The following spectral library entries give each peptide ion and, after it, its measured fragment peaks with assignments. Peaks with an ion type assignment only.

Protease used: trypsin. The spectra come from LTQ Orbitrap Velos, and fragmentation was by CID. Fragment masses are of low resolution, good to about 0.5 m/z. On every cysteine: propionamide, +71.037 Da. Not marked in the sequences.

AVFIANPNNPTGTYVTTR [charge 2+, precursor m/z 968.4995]
377.27 17% (y3)
431.22 10% (b4)
474.36 7% (a5)
476.39 8% (y4)
502.40 13% (b5)
599.31 16% (b6-NH3)
600.34 5% (b6-NH3+i)
616.54 16% (b6)
617.44 7% (b6+i)
639.46 16% (y5)
640.54 6% (y5+i)
718.06 15% (y13^2)
740.54 8% (y6)
753.49 11% (y14^2)
797.56 13% (y7)
810.35 23% (y15^2 or b8-NH3)
883.83 15% (y16^2)
898.54 6% (y8)
923.70 5% (b9-H2O)
924.56 17% (b9-NH3)
925.54 8% (b9-NH3+i)
941.50 36% (b9)
995.60 83% (y9)
996.63 35% (y9+i)
1109.68 9% (y10)
1297.78 6% (b13)
1303.81 8% (y12-NH3)
1304.66 6% (y12-NH3+i)
1320.78 100% (y12)
1321.79 68% (y12+i)
1434.76 45% (y13)
1435.77 25% (y13+i)
1505.99 16% (y14)
1506.86 10% (y14+i)
1542.83 6% (b15-NH3)
1543.86 5% (b15-NH3+i)
1559.93 16% (b15)
1560.86 19% (b15+i)
1761.86 5% (b17)
Confidence: 99%

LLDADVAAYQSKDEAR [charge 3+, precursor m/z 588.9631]
199.11 3% (a2)
227.10 2% (b2)
413.25 2% (b4)
569.93 7% (y10^2)
619.45 4% (y11^2)
676.95 9% (y12^2)
712.53 8% (y13^2)
770.04 100% (y14^2)
826.60 8% (y15^2)
Confidence: 99%

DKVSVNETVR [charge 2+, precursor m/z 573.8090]
226.05 15% (b2-H2O)
244.11 10% (b2)
256.15 3% (y2-H2O)
315.28 3% (a3)
325.17 11% (b3-H2O)
343.19 21% (b3)
375.22 4% (y3)
430.24 4% (b4)
504.29 3% (y4)
511.28 4% (b5-H2O)
516.47 39% (y9^2)
529.29 6% (b5)
530.41 1% (b5+i)
565.01 55% (precursor-H2O^2)
618.36 23% (y5)
619.33 5% (y5+i)
717.46 12% (y6)
718.42 4% (y6+i)
804.48 100% (y7)
805.46 31% (y7+i)
903.56 60% (y8)
904.55 24% (y8+i)
Confidence: 99%

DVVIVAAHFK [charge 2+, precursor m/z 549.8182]
187.07 20% (a2)
215.06 32% (b2)
294.21 16% (y2)
314.15 45% (b3)
427.26 30% (b4)
428.29 9% (b4+i)
431.31 14% (y3)
442.96 94% (y8^2)
502.34 29% (y4)
541.02 96% (precursor-H2O^2)
573.33 52% (y5)
574.36 21% (y5+i)
597.46 13% (b6)
672.43 100% (y6)
673.48 37% (y6+i)
785.51 84% (y7)
786.53 39% (y7+i)
805.53 21% (b8)
884.57 28% (y8)
885.69 11% (y8+i)
Confidence: 99%

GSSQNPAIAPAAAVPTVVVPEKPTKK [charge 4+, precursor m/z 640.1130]
578.41 100% (y17^3)
602.06 20% (y18^3)
662.17 35% (y12^2)
746.92 9% (y14^2)
755.42 6% (b8)
782.81 11% (y15^2)
818.03 3% (y16^2)
826.47 12% (b9)
866.82 57% (y17^2)
Confidence: 99%